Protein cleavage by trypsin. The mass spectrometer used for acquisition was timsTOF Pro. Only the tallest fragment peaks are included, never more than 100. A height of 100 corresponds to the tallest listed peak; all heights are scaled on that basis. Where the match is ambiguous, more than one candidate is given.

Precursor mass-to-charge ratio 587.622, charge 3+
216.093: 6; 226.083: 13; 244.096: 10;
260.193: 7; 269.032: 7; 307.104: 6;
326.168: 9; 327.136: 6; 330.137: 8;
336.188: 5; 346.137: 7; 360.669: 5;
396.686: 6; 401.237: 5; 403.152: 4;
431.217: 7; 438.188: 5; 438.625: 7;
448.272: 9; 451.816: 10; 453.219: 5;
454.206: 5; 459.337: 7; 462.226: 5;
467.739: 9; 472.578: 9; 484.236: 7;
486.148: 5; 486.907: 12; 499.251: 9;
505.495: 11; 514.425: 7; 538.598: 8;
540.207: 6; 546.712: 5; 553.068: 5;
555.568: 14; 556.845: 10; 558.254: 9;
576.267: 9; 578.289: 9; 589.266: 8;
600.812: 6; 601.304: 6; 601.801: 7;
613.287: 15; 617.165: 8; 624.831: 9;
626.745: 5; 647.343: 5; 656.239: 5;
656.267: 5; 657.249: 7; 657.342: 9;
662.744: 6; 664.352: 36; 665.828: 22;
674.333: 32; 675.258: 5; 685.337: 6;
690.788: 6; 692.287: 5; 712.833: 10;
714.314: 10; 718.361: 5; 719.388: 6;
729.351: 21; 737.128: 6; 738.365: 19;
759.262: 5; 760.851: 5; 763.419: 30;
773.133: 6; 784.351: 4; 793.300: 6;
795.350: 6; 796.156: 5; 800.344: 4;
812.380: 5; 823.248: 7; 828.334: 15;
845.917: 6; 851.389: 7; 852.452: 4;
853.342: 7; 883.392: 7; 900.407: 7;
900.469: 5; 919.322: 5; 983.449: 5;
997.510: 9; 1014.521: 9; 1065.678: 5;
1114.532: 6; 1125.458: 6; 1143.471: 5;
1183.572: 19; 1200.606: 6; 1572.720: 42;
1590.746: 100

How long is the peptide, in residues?
15 residues long.

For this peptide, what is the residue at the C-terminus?
Lysine [K].

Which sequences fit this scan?
AVDQFWNHVSELTSK
Confidence: 99%

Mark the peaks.
y13 (1590.746), y13-H2O (1572.720), y6 (664.352), y11++ (674.333), y7 (763.419), y11-NH3++ (665.828), y12-H2O++ (729.351), y10-NH3 (1183.572), y12++ (738.365), y9 (1014.521), y4 (448.272), y9-NH3++ (499.251), y9-NH3 (997.510), y10++ (600.812), y10 (1200.606), y8 (900.469), internal-WNH (438.188)